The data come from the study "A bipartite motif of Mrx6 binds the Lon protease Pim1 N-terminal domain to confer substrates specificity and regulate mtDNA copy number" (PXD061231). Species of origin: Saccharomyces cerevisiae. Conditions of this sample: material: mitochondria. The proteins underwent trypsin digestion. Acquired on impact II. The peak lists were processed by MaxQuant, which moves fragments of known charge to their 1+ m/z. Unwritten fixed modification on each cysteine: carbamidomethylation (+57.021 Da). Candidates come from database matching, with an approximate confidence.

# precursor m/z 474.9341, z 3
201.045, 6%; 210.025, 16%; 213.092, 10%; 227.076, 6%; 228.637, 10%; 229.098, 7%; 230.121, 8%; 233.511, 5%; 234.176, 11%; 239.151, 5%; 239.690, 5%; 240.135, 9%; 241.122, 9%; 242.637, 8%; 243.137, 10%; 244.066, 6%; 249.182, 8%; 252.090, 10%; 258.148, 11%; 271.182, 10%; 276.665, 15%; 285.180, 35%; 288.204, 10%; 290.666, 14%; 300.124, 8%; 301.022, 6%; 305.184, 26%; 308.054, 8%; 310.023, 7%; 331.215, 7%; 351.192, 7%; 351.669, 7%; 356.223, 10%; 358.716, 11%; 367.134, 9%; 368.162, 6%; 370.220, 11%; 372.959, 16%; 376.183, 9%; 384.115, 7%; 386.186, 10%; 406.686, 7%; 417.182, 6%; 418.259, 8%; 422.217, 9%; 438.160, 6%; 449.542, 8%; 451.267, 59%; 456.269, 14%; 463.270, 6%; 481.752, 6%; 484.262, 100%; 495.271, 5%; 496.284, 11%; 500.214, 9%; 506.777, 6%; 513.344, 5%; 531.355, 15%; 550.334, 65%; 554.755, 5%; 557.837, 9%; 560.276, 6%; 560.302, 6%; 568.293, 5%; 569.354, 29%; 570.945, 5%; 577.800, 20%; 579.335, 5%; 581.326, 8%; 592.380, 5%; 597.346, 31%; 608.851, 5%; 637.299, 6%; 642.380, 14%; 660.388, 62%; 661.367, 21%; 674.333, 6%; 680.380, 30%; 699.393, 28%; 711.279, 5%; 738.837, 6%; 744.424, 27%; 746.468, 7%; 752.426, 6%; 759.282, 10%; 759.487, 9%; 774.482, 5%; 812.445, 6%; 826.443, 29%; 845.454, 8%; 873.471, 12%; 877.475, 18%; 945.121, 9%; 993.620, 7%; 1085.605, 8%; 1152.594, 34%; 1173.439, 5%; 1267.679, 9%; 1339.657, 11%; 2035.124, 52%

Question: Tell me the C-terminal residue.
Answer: R, arginine.

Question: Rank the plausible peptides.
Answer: VRNNLFEVYLR
P(correct): 99%

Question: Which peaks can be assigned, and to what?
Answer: b2-NH3 at 239.15 | b4++ at 242.64 | y2 at 288.20 | b5-NH3++ at 290.67 | b3 at 370.22 | y3 at 451.27 | a4 at 456.27 | b4 at 484.26 | y4 at 550.33 | b9++ at 568.29 | a5 at 569.35 | b5-H2O at 579.34 | b5 at 597.35 | y5-H2O at 661.37 | b6 at 744.42 | y6 at 826.44 | b7 at 873.47

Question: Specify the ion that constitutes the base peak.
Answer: The ion b4 gives the peak at m/z 484.262; it corresponds to the first 4 residues (VRNN), charge 1+.